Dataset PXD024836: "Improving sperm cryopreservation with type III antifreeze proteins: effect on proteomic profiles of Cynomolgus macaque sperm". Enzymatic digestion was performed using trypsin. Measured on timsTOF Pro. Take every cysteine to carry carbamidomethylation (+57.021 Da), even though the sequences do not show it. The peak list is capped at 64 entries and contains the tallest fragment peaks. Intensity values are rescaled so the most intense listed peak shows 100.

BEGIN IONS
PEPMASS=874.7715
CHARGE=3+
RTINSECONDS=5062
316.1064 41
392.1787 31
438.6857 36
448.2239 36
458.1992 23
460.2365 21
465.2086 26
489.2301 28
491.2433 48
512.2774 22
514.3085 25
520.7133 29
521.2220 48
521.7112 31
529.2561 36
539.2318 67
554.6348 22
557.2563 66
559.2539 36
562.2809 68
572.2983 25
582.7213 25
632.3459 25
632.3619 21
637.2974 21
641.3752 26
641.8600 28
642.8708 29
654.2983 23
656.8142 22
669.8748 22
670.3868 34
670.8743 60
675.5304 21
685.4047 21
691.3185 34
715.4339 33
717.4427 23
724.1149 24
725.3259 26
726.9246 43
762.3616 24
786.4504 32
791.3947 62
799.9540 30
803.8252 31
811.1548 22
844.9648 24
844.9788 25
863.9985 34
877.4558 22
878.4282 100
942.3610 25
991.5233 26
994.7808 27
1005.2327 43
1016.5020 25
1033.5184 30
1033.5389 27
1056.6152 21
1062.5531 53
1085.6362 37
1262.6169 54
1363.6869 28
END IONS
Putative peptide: PSSPSTPPCEMLGPVGIEAVLDQLK (fair)
Peak labels: 557.2563 (b6) | 632.3619 (y12-H2O 2+) | 641.3752 (y12 2+) | 654.2983 (b7) | 669.8748 (y13 2+) | 715.4339 (y6) | 1033.5389 (y19 2+) | 1085.6362 (y10)